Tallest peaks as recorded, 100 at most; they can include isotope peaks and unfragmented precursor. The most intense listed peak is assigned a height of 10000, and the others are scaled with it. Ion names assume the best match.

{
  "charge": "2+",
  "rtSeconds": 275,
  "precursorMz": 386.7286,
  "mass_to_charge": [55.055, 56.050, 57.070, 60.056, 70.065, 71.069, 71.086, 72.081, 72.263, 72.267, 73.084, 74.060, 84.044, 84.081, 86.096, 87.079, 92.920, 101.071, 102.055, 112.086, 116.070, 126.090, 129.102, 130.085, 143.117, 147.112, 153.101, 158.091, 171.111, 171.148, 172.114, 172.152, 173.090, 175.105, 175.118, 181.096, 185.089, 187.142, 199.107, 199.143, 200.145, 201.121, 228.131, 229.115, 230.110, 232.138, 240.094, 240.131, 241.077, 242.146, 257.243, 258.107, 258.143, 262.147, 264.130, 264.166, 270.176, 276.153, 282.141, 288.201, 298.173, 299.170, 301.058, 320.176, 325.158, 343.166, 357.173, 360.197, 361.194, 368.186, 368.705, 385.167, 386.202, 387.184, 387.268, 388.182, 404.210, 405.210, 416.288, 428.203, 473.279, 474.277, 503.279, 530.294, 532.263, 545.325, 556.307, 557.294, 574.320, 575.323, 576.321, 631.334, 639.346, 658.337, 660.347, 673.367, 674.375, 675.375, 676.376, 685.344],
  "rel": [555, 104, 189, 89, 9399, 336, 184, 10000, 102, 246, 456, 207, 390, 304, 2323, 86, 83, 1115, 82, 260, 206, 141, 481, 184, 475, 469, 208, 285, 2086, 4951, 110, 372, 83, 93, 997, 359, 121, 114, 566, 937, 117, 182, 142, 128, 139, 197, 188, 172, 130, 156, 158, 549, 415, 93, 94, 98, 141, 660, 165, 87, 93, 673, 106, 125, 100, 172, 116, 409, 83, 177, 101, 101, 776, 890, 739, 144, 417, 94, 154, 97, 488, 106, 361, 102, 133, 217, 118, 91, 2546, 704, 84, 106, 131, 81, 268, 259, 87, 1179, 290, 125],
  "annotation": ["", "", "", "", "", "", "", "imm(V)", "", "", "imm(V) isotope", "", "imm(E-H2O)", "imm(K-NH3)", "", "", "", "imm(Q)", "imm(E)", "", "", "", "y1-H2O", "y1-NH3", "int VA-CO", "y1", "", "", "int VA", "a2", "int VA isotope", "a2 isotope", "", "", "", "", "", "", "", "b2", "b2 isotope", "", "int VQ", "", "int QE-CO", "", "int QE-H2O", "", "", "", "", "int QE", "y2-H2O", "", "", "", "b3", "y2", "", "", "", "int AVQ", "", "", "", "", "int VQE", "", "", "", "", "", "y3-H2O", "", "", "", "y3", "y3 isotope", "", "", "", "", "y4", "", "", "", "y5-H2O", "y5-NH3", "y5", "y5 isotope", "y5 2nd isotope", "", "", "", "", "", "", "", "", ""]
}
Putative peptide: VVAVQEK, secure, 98%
Calculated mass: 771.4491 Da
Error: -8.3 ppm
Matched intensity: 54%
Bonds covered: 5 of 6
Protein: Membrane protein insertase YidC (oxaA, A0A0K2G780)
Organism: Nitrospira moscoviensis
Observed mass: 771.443 Da
Order taken from the database: none

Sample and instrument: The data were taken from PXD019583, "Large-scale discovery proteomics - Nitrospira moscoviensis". Origin (species): Nitrospira moscoviensis. Experimental condition: run type: fraction series; strain: M-1; genome: NZ_CP011801.1; material: cells; medium: NOB mineral salts medium with nitrite; setting: membrane bioreactor, steady state; extract: soluble protein fraction, high pH reversed-phase fractionated; fraction: high pH fraction 1. The digesting enzyme was trypsin. The peptides were measured on Q Exactive.